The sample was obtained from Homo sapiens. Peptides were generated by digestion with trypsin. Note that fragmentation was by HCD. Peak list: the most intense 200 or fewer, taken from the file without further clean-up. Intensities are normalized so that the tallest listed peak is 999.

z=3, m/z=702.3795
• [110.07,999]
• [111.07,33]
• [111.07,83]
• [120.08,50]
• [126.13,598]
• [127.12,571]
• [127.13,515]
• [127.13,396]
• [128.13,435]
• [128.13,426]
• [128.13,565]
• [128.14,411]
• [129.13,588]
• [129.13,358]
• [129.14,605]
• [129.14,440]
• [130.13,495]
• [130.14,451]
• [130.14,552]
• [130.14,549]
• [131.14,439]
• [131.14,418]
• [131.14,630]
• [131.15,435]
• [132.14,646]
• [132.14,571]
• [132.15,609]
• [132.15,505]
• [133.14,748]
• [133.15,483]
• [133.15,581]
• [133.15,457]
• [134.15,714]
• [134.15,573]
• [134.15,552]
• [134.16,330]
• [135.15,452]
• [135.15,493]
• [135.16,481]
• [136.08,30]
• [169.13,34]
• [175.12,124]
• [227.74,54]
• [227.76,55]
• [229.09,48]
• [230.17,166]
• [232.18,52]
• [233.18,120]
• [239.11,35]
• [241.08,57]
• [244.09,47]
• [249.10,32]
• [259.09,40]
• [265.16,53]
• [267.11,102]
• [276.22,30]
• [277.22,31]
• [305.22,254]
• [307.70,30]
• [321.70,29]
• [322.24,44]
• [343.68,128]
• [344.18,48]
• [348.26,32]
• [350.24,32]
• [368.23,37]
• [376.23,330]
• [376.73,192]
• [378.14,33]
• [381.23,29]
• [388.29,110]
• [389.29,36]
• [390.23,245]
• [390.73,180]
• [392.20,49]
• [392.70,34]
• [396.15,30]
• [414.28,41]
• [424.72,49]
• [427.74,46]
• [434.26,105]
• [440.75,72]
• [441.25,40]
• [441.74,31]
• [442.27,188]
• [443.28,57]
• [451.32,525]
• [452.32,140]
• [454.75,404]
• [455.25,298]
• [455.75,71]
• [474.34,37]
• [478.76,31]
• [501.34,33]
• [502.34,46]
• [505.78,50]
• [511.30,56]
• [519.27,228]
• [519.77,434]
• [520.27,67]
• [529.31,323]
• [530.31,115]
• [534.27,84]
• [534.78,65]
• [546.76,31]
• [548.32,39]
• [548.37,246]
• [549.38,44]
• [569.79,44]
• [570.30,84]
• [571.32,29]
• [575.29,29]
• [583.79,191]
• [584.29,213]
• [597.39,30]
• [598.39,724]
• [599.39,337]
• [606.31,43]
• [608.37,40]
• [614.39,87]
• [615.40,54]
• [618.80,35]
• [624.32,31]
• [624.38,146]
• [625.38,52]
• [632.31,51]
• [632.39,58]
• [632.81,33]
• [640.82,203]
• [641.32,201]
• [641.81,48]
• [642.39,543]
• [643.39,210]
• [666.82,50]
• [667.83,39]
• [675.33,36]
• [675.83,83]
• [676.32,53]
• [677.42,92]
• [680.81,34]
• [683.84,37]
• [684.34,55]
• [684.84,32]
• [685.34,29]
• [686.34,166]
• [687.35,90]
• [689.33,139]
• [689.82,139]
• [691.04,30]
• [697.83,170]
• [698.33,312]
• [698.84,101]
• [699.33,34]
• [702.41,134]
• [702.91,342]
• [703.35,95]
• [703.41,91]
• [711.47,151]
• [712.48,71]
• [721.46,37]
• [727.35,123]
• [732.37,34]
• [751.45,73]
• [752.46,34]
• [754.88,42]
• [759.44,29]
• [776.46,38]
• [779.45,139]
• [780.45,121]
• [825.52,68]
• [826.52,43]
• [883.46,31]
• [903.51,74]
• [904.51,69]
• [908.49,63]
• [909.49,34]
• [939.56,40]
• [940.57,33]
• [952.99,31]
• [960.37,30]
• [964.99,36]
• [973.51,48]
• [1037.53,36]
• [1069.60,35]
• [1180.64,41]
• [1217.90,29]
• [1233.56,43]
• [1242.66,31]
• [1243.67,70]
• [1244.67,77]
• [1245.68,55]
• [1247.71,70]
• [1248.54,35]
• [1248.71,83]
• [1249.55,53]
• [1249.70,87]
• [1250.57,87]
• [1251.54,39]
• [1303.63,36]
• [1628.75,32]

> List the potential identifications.
* (+304.21)-HSLHEEENNIFK(+304.21) (prob. 99%)

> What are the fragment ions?
110.07 imm. H | 111.07 imm. H 13C | 120.08 imm. F | 126.13 tag reporter | 127.12 tag reporter | 127.13 tag reporter | 127.13 tag reporter | 128.13 tag reporter | 128.13 tag reporter | 128.13 tag reporter | 128.14 tag reporter | 129.13 tag reporter | 129.13 tag reporter | 129.14 tag reporter | 129.14 tag reporter | 130.13 tag reporter | 130.14 tag reporter | 130.14 tag reporter | 130.14 tag reporter | 131.14 tag reporter | 131.14 tag reporter | 131.14 tag reporter | 131.15 tag reporter | 132.14 tag reporter | 132.14 tag reporter | 132.15 tag reporter | 132.15 tag reporter | 133.14 tag reporter | 133.15 tag reporter | 133.15 tag reporter | 133.15 tag reporter | 134.15 tag reporter | 134.15 tag reporter | 134.15 tag reporter | 134.16 tag reporter | 135.15 tag reporter | 135.15 tag reporter | 135.16 tag reporter | 229.09 int NN | 239.11 int HE-CO | 241.08 int EE-H2O | 244.09 int EN | 249.10 int HE-H2O | 259.09 int EE | 265.16 b2 2+ | 267.11 int HE | 305.22 whole tag | 321.70 b3 2+ | 378.14 int HEE-H2O | 381.23 b4-H2O 2+ | 390.23 b4 2+ | 390.73 b4 2+ 13C | 396.15 int HEE | 414.28 a1 | 442.27 b1 | 443.28 b1 13C | 451.32 y1 | 452.32 y1 13C | 454.75 b5 2+ | 455.25 b5 2+ 13C | 455.75 b5 2+ 13C2 | 511.30 b2-H2O | 519.27 b6 2+ | 529.31 b2 | 530.31 b2 13C | 583.79 b7 2+ | 584.29 b7 2+ 13C | 598.39 y2 | 599.39 y2 13C | 614.39 a3 | 615.40 a3 13C | 624.38 b3-H2O | 625.38 b3-H2O 13C | 640.82 b8 2+ | 641.32 b8 2+ 13C | 641.81 b8 2+ 13C2 | 642.39 b3 | 643.39 b3 13C | 689.33 b9-NH3 2+ | 689.82 b9-NH3 2+ 13C | 697.83 b9 2+ | 711.47 y3 | 712.48 y3 13C | 751.45 a4 | 752.46 a4 13C | 779.45 b4 | 780.45 b4 13C | 825.52 y4 | 826.52 y4 13C | 908.49 b5 | 939.56 y5 | 940.57 y5 13C | 1037.53 b6

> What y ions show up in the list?
y1, y2, y3, y4 and y5.

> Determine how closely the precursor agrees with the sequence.
A theoretical m/z of 702.3806 puts the error at -1.5 ppm.